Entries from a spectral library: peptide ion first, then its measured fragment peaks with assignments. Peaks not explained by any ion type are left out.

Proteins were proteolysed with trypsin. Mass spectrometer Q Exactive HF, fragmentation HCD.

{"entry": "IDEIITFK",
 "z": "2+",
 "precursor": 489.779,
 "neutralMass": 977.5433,
 "ms2": [[120.081,93,"immonium F"],[129.102,52,"y1-H2O"],[130.086,48,"y1-NH3"],[147.113,96,"y1"],[201.124,100,"a2"],[229.119,65,"b2"],[294.180,43,"y2"],[358.161,57,"b3"],[395.229,65,"y3"],[508.315,39,"y4"],[750.436,49,"y6"],[865.460,99,"y7"]]}
Chance of being right: 0.99

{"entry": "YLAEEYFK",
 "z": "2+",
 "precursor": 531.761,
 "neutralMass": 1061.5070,
 "ms2": [[102.055,3,"immonium E"],[120.081,8,"immonium F"],[129.102,6,"y1-H2O"],[130.086,3,"y1-NH3"],[136.076,100,"immonium Y"],[147.113,7,"y1"],[173.092,3,"AE-CO internal"],[201.087,9,"AE internal"],[249.159,43,"a2"],[259.093,3,"EE internal"],[277.153,8,"b2"],[293.113,2,"EY internal"],[294.181,13,"y2"],[330.129,11,"AEE internal"],[422.156,2,"EEY internal"],[457.244,6,"y3"],[493.194,3,"AEEY internal"],[586.286,4,"y4"],[715.331,5,"y5"],[786.366,25,"y6"],[899.449,7,"y7"]]}
Chance of being right: 0.99

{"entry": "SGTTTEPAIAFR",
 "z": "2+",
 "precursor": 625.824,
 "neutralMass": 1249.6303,
 "ms2": [[120.081,25,"immonium F"],[145.061,7,"b2"],[159.076,6,"GT internal"],[169.097,8,"PA internal"],[175.120,22,"y1"],[228.097,10,"b3-H2O"],[246.108,10,"b3"],[282.181,6,"PAI internal"],[329.146,11,"b4-H2O"],[337.703,11,"y6 2+"],[393.224,12,"y3"],[674.399,100,"y6"],[803.440,23,"y7"],[904.488,33,"y8"],[1005.540,17,"y9"]]}
Chance of being right: 0.99

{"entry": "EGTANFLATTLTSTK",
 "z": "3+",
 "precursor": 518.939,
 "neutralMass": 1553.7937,
 "ms2": [[102.055,10,"a1"],[120.081,100,"immonium F"],[129.102,18,"y1-H2O"],[130.086,15,"y1-NH3"],[147.113,18,"y1"],[169.061,12,"b2-H2O"],[270.108,26,"b3-H2O"],[335.192,29,"y3"],[341.143,9,"b4-H2O"],[436.240,36,"y4"],[455.190,12,"b5-H2O"],[456.177,12,"b5-NH3"],[549.323,26,"y5"],[602.258,33,"b6-H2O"],[620.268,12,"b6"],[650.373,25,"y6"],[751.419,23,"y7"],[804.442,18,"y8-H2O"],[822.458,46,"y8"]]}
Chance of being right: 0.99